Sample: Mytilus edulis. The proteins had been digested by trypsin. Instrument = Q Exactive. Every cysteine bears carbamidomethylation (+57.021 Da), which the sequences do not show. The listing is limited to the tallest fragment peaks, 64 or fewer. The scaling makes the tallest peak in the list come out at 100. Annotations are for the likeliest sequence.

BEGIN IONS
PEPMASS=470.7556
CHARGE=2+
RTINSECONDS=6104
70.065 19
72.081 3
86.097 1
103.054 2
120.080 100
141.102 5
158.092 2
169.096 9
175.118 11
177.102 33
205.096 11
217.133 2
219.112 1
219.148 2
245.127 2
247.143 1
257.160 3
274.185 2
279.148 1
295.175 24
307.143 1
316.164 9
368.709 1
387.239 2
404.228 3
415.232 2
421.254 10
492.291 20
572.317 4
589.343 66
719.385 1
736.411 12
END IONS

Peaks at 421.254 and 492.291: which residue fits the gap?
The difference is 71.037, which corresponds to alanine (A), residue mass 71.037.

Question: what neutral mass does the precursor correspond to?
Applying (m/z − 1.00728) × 2 yields 939.497 Da.

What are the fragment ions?
| m/z | ion |
|---|---|
| 175.12 | y1 +R |
| 274.19 | y2 +V |
| 421.25 | y3 +F |
| 492.29 | y4 +A |
| 589.34 | y5 +P |
| 295.18 | y5(2+) |
| 736.41 | y6 +F |
| 368.71 | y6(2+) |
| 205.10 | b2 +GF |
| 158.09 | y1-17 |
| 257.16 | y2-17 |
| 404.23 | y3-17 |
| 572.32 | y5-17 |
| 719.39 | y6-17 |
| 177.10 | a2 |
| 141.10 | int. PA-28 |
| 169.10 | int. PA |
| 217.13 | int. FP-28 |
| 219.11 | int. AF |
| 219.15 | int. FV-28 |
| 245.13 | int. FP |
| 247.14 | int. FV |
| 316.16 | int. FPA |
| 415.23 | int. PAFV |
| 70.07 | P immonium |
| 72.08 | V immonium |
| 120.08 | F immonium |

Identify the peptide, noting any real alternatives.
{"GFFPAFVR": "almost certain"}

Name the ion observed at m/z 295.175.
m/z 295.175 is assigned as y5(2+), that is, the last 5 residues (PAFVR), charge 2+.

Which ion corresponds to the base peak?
Peak m/z 120.080 -> F immonium: the immonium ion of phenylalanine.

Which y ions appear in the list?
y1, y2, y3, y4, y5 and y6.

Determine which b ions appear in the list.
b2.